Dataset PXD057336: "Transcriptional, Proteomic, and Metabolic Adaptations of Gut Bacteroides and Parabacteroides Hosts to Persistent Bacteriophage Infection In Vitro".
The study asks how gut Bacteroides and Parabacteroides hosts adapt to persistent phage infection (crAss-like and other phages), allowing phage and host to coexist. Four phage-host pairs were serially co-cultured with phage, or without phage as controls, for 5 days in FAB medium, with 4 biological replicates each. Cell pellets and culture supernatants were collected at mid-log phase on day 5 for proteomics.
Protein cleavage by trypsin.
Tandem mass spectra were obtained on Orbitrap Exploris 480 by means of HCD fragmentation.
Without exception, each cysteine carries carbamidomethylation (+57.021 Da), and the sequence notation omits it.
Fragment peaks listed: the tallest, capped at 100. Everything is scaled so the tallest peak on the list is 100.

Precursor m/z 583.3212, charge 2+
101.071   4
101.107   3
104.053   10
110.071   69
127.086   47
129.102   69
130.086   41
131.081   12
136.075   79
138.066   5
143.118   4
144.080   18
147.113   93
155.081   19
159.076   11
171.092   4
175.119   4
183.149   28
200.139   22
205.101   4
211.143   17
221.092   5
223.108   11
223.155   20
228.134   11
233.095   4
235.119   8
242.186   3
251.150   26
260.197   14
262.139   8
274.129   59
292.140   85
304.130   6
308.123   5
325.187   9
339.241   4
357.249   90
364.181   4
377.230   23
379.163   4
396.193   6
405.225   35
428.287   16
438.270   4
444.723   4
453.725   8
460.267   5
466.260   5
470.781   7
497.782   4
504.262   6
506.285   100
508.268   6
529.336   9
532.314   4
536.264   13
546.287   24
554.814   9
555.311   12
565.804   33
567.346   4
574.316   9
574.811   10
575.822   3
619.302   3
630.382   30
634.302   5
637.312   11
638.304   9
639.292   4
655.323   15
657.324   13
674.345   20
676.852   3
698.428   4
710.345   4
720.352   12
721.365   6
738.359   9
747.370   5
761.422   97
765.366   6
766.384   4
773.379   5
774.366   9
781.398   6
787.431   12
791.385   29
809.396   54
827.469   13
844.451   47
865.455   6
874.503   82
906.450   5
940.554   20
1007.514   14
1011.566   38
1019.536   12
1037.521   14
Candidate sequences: {"GPHLMTTAPIK": 0.99}
Elemental formula: C52H88N14O14S
Calculated mass: 1164.6325 Da
Precursor error: -4.0 ppm
Explained intensity: 71%
Backbone bonds with an ion: 10 of 10
Observed mass: 1164.628 Da
Order taken from the database: none
Explained peaks: 101.107 is immonium K; 104.053 is immonium M; 110.071 is immonium H; 127.086 is a2; 129.102 is y1-H2O; 130.086 is y1-NH3; 147.113 is y1; 155.081 is b2; 183.149 is int. PI-CO; 205.101 is int. MT-CO; 211.143 is int. PI; 223.155 is int. HL-CO; 233.095 is int. MT; 235.119 is int. PH; 242.186 is y2-H2O; 251.150 is int. HL; 260.197 is y2; 274.129 is b3-H2O; 292.140 is b3; 339.241 is y3-H2O; 357.249 is y3; 377.230 is a4; 396.193 is b8-H2O^2; 405.225 is b4; 428.287 is y4; 444.723 is b9-H2O^2; 453.725 is b9^2; 506.285 is y9^2; 508.268 is a5; 529.336 is y5; 536.264 is b5; 554.814 is y10^2; 555.311 is y10^2 13C; 574.316 is parent-H2O^2; 574.811 is parent-NH3^2; 619.302 is b6-H2O; 630.382 is y6; 637.312 is b6; 720.352 is b7-H2O; 738.359 is b7; 761.422 is y7; 781.398 is a8; 791.385 is b8-H2O; 809.396 is b8; 874.503 is y8; 906.450 is b9; 1011.566 is y9; 1019.536 is b10
Looks chimeric with: ASYGLQGNIDK [z=2] - 159.076 is b2; 262.139 is y2; 379.163 is b4; 546.287 is y5; 674.345 is y6; 787.431 is y7; 844.451 is y8; 1007.514 is y9